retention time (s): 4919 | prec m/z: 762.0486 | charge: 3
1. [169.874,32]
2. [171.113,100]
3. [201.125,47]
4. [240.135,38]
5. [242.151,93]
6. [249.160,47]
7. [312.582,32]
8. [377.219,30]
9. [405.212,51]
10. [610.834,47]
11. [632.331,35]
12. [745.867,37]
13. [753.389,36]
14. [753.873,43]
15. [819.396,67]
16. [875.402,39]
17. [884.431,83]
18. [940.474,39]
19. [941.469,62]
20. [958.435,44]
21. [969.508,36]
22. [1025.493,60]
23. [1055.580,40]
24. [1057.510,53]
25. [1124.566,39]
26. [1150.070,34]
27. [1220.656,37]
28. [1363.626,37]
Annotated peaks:
m/z 632.331: y5
m/z 745.867: y13++
m/z 819.396: y14++ +F
m/z 1057.510: y18++
m/z 171.113: b2 +GI
m/z 242.151: b3 +A
m/z 405.212: b4 +Y
m/z 940.474: b17++
m/z 875.402: y15-NH3++
m/z 753.873: b14-H2O++
m/z 377.219: a4
Candidate: GIAYIEFKSEADAEKNLEEK
Confidence: fairly confident
Modifications: none
Mass error: -1.4 ppm
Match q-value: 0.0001
Residues the ladder does not order: G1-I2, I5-E6, K8-K15, N16-L17, E18-K20

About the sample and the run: The sample was obtained from Mus musculus. Cleavage enzyme: trypsin. Which instrument and fragmentation? Orbitrap Exploris 480 and HCD.